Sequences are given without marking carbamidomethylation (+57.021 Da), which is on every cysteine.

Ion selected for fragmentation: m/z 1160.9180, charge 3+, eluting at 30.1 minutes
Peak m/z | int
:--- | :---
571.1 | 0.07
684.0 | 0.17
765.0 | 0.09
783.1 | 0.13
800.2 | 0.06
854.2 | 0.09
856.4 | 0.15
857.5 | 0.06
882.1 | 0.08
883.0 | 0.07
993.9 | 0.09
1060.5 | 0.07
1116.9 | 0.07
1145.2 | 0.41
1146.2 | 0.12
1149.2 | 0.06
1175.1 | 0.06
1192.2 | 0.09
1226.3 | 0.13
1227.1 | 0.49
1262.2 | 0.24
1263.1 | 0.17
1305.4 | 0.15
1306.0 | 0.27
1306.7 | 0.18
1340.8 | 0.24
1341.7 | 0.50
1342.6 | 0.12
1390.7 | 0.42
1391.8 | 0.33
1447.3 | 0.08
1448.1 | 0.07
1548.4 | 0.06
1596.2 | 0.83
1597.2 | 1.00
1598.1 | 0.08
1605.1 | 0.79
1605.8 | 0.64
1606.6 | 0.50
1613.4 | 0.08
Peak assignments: y7 = 856.4, y13^2+ = 765.0, y15^2+ = 882.1, y18^2+ = 1060.5, y19^2+ = 1116.9, y20^2+ = 1145.2, y22^2+ = 1262.2, y23^2+ = 1306.0, y25^2+ = 1390.7, y26^2+ = 1447.3, y28^2+ = 1548.4, b7 = 800.2, b29^2+ = 1605.1, b5-17 = 571.1, b8-17 = 854.2, b29-18^2+ = 1596.2, y7 M+1 = 857.5
Possible identities:
  QEQSDIVASAYGIQDLSFGPEYLIPKPFDPR: secure, 99%
Chemical formula: C159H238N38O50 | Precursor error: +2.1 ppm | Share of listed intensity explained: 41% | Backbone bonds with an ion: 13 of 30 | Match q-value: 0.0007 | Observed mass: 3479.732 Da | Order not shown by the fragments: Q1-Q3, S4-D5, A10-Y11, Q14-L16, S17-F18, G19-I24, P25-D29, P30-R31

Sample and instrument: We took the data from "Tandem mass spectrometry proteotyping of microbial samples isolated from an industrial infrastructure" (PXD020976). Proteins were subjected to digestion with trypsin. Source instrument: LTQ Orbitrap. Fragment masses are of low resolution, good to about 0.5 m/z.